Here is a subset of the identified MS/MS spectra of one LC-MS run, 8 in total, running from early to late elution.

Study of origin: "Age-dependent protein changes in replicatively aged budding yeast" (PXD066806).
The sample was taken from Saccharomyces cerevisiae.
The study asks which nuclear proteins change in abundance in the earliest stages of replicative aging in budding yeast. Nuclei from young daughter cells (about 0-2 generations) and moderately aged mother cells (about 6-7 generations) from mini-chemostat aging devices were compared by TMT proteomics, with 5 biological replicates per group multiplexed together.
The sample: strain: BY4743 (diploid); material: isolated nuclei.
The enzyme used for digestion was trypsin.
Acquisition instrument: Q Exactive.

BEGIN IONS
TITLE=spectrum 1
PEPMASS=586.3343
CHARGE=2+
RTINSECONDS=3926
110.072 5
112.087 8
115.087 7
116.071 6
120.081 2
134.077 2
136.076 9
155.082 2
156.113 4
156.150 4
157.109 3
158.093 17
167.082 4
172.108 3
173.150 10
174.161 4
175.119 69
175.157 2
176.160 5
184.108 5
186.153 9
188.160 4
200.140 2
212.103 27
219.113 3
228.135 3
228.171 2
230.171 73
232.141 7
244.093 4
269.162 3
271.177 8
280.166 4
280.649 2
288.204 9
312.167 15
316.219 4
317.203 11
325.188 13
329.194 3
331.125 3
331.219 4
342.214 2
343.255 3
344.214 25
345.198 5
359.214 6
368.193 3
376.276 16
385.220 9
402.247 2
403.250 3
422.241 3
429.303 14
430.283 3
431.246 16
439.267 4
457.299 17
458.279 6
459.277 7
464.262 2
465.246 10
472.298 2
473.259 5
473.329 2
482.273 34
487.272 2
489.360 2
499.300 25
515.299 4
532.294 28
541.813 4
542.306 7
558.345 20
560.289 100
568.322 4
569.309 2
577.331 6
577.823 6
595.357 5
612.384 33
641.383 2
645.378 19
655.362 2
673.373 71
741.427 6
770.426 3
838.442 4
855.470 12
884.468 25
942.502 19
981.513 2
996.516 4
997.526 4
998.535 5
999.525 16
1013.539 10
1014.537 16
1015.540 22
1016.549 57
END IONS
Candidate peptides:
#1 [+229.1629]-SNELPNLR (high)
Fragment ions:
  112.087 R-NH3 immonium
  157.109 y1-H2O
  158.093 y1-NH3
  175.119 y1
  184.108 int(PN-CO)
  200.140 int(NL-CO)
  212.103 int(PN)
  228.135 int(NL)
  230.171 intact tag
  244.093 int(NE)
  271.177 y2-NH3
  288.204 y2
  317.203 b1
  325.188 int(LPN)
  385.220 y3-NH3
  402.247 y3
  403.250 a2
  431.246 b2
  482.273 y4-NH3
  499.300 y4
  532.294 a3
  560.289 b3
  577.331 prec-H2O(2+)
  577.823 prec-NH3(2+)
  595.357 y5-NH3
  612.384 y5
  645.378 a4
  655.362 b4-H2O
  673.373 b4
  741.427 y6
  770.426 b5
  838.442 y7-NH3
  855.470 y7
  884.468 b6

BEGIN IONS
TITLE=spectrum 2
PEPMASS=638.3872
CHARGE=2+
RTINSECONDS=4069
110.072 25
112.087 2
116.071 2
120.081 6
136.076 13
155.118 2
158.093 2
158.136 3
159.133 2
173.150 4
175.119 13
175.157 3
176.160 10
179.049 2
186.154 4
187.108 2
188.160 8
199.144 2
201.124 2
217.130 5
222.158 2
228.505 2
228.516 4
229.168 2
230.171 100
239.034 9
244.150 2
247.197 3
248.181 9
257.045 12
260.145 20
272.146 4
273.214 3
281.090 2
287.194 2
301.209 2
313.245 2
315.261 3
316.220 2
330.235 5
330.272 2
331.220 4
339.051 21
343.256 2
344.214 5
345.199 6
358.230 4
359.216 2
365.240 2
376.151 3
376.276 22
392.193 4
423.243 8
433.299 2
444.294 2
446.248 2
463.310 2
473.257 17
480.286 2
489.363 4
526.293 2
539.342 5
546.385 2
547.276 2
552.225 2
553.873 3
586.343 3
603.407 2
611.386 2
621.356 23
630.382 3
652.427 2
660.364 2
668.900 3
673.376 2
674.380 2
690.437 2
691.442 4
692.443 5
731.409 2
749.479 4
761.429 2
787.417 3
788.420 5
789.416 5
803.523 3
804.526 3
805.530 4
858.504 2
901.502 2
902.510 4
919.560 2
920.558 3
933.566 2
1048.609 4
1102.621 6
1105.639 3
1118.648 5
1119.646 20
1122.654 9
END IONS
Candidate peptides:
#1 [+229.1629]-QDISNLK[+229.1629] (fairly high)
Fragment ions:
  230.171 intact tag
  330.235 a1
  358.230 b1
  376.276 y1
  473.257 b2
  489.363 y2
  586.343 b3
  603.407 y3
  673.376 b4
  690.437 y4
  787.417 b5
  803.523 y5

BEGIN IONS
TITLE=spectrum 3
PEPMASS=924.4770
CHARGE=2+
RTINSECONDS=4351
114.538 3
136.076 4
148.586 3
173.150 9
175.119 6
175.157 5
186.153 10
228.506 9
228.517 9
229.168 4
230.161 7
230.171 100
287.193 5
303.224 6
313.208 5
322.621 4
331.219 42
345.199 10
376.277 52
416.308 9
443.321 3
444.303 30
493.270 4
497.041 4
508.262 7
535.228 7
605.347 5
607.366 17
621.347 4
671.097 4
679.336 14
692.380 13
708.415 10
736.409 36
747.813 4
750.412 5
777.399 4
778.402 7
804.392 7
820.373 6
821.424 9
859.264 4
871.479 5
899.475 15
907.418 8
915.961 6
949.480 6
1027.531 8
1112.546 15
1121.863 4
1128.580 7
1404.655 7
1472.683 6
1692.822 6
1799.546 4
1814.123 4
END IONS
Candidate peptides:
#1 [+229.1629]-TIYEYQESNDK[+229.1629] (high)
Fragment ions:
  136.076 Y immonium
  230.171 intact tag
  303.224 a1
  331.219 b1
  376.277 y1
  416.308 a2
  444.303 b2
  605.347 y3
  607.366 b3
  692.380 y4
  708.415 a4
  736.409 b4
  804.392 y5-NH3
  821.424 y5
  871.479 a5
  899.475 b5
  915.961 prec-NH3(2+)
  949.480 y6
  1027.531 b6
  1112.546 y7
  1404.655 y9
  1472.683 b10

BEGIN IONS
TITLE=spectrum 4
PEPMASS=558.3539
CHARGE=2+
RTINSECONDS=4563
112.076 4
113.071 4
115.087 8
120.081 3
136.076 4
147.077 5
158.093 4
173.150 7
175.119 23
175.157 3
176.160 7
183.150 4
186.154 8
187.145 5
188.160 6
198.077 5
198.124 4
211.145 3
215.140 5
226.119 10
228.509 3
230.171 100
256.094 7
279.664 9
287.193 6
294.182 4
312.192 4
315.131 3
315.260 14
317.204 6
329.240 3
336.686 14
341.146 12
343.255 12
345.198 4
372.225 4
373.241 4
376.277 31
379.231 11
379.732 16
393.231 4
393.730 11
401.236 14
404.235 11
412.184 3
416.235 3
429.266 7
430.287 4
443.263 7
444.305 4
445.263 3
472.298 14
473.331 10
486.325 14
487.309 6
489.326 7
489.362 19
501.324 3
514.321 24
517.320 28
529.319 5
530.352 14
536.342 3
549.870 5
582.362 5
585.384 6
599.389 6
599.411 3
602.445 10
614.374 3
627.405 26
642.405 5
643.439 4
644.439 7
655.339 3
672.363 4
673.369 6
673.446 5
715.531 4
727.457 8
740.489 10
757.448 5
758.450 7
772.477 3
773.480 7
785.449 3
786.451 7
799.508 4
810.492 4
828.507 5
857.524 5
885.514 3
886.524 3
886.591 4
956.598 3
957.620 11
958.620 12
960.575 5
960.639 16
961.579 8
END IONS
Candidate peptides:
#1 [+229.1629]-SSIPITIR (fairly high)
Fragment ions:
  158.093 y1-NH3
  175.119 y1
  230.171 intact tag
  317.204 b1
  372.225 y3-NH3
  404.235 b2
  489.326 a3
  517.320 b3
  582.362 y5-NH3
  599.389 y5
  614.374 b4
  727.457 b5
  799.508 y7
  810.492 b6-H2O
  828.507 b6

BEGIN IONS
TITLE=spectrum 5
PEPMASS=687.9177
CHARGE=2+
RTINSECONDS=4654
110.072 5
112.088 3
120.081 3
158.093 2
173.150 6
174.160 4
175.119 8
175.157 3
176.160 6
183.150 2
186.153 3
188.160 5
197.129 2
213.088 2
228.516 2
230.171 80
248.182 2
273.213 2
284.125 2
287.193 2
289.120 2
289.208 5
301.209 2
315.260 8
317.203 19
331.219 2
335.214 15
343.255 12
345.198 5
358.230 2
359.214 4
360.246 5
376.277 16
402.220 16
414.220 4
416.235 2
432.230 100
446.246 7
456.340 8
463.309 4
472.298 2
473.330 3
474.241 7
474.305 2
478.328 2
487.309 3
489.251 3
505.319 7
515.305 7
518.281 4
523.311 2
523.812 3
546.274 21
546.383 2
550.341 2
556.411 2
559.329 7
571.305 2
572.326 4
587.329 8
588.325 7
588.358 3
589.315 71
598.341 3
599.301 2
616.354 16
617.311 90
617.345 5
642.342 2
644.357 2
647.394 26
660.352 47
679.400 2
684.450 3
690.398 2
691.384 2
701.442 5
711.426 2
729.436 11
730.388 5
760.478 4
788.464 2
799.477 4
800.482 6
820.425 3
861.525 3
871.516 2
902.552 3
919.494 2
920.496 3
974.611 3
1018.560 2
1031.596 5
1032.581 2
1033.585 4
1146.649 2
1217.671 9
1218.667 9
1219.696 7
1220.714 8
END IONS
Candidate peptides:
#1 [+229.1629]-IIVEADEK[+229.1629] (fairly high)
Fragment ions:
  230.171 intact tag
  315.260 a1
  343.255 b1
  376.277 y1
  456.340 b2
  487.309 y2-H2O
  505.319 y2
  679.400 prec-NH3(2+)
  684.450 b4
  691.384 y4
  820.425 y5
  919.494 y6
  1032.581 y7

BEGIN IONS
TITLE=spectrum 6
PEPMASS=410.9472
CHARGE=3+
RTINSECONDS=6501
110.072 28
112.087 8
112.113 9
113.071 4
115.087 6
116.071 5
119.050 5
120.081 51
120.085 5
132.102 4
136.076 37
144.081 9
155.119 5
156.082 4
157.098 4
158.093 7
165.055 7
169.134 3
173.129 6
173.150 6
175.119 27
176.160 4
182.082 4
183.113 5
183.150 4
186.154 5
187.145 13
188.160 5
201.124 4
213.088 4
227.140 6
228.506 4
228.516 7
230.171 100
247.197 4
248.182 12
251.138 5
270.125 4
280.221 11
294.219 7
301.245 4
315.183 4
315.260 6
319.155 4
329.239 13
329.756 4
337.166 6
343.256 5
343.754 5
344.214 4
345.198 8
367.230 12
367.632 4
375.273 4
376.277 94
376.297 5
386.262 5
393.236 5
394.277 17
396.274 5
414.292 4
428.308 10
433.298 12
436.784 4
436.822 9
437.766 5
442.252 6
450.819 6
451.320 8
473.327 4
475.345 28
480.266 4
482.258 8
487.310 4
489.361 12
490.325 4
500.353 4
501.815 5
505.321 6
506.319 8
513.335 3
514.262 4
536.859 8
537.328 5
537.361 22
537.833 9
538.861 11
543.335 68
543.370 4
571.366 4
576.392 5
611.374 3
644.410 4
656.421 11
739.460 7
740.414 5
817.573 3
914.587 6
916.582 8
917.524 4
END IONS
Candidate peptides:
#1 [+229.1629]-K[+229.1629]VTIVGR (fairly high)
Fragment ions:
  112.087 R-NH3 immonium
  158.093 y1-NH3
  175.119 y1
  230.171 intact tag
  294.219 b1(2+)
  343.754 b2(2+)
  394.277 b3(2+)
  450.819 b4(2+)
  500.353 b5(2+)
  644.410 y6

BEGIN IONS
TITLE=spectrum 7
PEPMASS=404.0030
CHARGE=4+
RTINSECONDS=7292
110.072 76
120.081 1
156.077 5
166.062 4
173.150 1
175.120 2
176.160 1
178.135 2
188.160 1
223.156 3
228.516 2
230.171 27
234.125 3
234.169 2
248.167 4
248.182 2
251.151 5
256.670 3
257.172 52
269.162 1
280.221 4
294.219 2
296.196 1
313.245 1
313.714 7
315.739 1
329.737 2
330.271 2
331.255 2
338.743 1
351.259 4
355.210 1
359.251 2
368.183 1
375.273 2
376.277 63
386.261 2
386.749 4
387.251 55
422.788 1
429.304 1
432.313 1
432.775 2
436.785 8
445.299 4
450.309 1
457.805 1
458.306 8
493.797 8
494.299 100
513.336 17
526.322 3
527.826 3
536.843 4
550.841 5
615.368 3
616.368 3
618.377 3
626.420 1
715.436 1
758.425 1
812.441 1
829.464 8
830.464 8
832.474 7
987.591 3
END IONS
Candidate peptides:
#1 [+229.1629]-K[+229.1629]ADVDLHK[+229.1629] (high)
Fragment ions:
  110.072 H immonium
  223.156 int(LH-CO)
  230.171 intact tag
  251.151 int(LH)
  257.172 y2(2+)
  294.219 b1(2+)
  313.714 y3(2+)
  329.737 b2(2+)
  359.251 y1-NH3
  376.277 y1
  387.251 b3(2+)
  436.785 b4(2+)
  494.299 b5(2+)
  513.336 y2
  550.841 b6(2+)
  626.420 y3
  987.591 b5

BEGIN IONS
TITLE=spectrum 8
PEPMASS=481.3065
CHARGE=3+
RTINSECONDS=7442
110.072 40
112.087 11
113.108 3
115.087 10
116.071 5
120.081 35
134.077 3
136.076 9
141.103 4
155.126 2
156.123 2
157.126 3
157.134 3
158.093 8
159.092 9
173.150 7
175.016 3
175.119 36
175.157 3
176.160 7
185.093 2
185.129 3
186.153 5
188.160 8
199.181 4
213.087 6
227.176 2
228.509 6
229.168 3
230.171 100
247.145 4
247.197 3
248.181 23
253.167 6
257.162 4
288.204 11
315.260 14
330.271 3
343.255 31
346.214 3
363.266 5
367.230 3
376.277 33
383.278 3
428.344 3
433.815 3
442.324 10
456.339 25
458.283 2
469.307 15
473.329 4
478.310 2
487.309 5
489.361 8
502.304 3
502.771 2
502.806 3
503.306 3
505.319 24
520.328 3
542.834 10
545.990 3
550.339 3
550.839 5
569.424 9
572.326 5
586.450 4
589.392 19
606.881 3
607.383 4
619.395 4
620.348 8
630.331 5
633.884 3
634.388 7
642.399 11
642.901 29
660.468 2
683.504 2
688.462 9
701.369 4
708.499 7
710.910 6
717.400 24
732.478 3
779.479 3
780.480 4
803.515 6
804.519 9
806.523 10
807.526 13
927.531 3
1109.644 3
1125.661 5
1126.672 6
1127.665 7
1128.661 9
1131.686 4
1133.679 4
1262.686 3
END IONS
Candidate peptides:
#1 [+229.1629]-ILLRPDEK[+229.1629] (high)
Fragment ions:
  112.087 R-NH3 immonium
  230.171 intact tag
  253.167 y2(2+)
  315.260 a1
  343.255 b1
  363.266 b4(2+)
  367.230 y7(3+)
  376.277 y1
  383.278 int(LLR)
  428.344 a2
  456.339 b2
  469.307 b6(2+)
  487.309 y2-H2O
  505.319 y2
  550.339 y7(2+)
  569.424 b3
  620.348 y3
  708.499 b4-NH3
  717.400 y4